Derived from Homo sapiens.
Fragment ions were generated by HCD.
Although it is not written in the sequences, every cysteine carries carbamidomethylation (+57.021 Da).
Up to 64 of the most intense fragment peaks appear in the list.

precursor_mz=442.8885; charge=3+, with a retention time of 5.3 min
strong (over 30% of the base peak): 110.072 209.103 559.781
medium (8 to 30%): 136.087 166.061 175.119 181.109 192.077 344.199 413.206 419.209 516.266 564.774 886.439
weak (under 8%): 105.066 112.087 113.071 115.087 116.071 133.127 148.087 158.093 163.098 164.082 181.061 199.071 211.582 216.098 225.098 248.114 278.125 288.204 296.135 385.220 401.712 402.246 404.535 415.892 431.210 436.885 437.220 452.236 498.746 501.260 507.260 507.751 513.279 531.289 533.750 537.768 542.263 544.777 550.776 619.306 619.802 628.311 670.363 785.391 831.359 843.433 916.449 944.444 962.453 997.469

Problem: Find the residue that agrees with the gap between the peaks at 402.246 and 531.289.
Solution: The separation is 129.043, consistent with glutamate (E) at residue mass 129.043.

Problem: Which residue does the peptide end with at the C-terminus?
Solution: That is arginine (R).

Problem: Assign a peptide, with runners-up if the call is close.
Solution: AHSQTDRENLR - high

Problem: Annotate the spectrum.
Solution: 110.07 = imm H | 112.09 = imm R-NH3 | 158.09 = y1-NH3 | 175.12 = y1 | 181.11 = a2 | 209.10 = b2 | 216.10 = int(SQ) | 225.10 = int(HS) | 278.13 = b3-H2O | 288.20 = y2 | 296.14 = b3 | 344.20 = y5(2+) | 385.22 = y3-NH3 | 401.71 = y6(2+) | 402.25 = y3 | 419.21 = y10(3+) | 436.89 = precursor-H2O(3+) | 437.22 = precursor-H2O(3+) 13C | 452.24 = y7(2+) | 507.26 = y8-H2O(2+) | 507.75 = y8-NH3(2+) | 513.28 = y4-H2O | 516.27 = y8(2+) | 531.29 = y4 | 550.78 = y9-H2O(2+) | 559.78 = y9(2+) | 619.31 = y10-H2O(2+) | 619.80 = y10-NH3(2+) | 628.31 = y10(2+) | 670.36 = y5-NH3 | 785.39 = y6-NH3 | 886.44 = y7-NH3